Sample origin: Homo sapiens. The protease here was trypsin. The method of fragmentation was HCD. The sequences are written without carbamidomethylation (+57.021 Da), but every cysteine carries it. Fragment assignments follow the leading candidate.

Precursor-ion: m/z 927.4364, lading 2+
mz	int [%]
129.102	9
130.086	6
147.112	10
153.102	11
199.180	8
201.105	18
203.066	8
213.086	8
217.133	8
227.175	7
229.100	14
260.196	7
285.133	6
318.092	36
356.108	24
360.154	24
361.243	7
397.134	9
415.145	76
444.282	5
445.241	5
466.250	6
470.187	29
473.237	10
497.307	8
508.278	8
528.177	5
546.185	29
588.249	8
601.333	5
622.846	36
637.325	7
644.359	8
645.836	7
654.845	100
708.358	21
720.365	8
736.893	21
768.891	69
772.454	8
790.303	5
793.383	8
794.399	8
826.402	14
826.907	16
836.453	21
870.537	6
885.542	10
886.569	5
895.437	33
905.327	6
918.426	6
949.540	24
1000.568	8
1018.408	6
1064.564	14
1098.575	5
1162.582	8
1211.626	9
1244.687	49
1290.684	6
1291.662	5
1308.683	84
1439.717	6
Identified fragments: [(147.112, "y1 +K"), (260.196, "y2 +L"), (361.243, "y3 +T"), (508.278, "y4 +M(ox)"), (637.325, "y5 +E"), (708.358, "y6 +A"), (836.453, "y7 +K"), (949.540, "y8 +I"), (1064.564, "y9 +D"), (1211.626, "y10 +F"), (1308.683, "y11 +P"), (654.845, "y11++"), (1439.717, "y12 +M"), (720.365, "y12++"), (768.891, "y13++ +P"), (826.402, "y14++ +D"), (203.066, "b2 +SD"), (318.092, "b3 +D"), (415.145, "b4 +P"), (546.185, "b5 +M"), (790.303, "b7 +PF"), (905.327, "b8 +D"), (1018.408, "b9 +I"), (129.102, "y1-H2O"), (130.086, "y1-NH3"), (444.282, "y4-CH4SO"), (644.359, "y6-CH4SO"), (772.454, "y7-CH4SO"), (885.542, "y8-CH4SO"), (1000.568, "y9-CH4SO"), (1244.687, "y11-CH4SO"), (1290.684, "y11-H2O"), (1291.662, "y11-NH3"), (622.846, "y11-CH4SO++"), (645.836, "y11-H2O++"), (736.893, "y13-CH4SO++"), (397.134, "b4-H2O"), (528.177, "b5-H2O"), (895.437, "precursor-CH4SO++"), (918.426, "precursor-H2O++"), (201.105, "int. PM-CO"), (213.086, "int. DP"), (229.100, "int. PM"), (360.154, "int. PFD"), (473.237, "int. PFDI"), (588.249, "int. PMPFD"), (601.333, "int. PFDIK"), (826.907, "y14++ isotope")]
Best candidate: SDDPMPFDIKAEM(ox)TLK (confidence 99%)
Modifications: oxidation on M13
Molecular formula: C80H128N18O28S2
Calculated mass: 1852.8587 Da
Precursor error: -0.2 ppm
Explained intensity: 86%
Protein match: Carbonyl reductase [NADPH] 3 (CBR3, O75828)
Order not fixed by the main ion series: S1-D2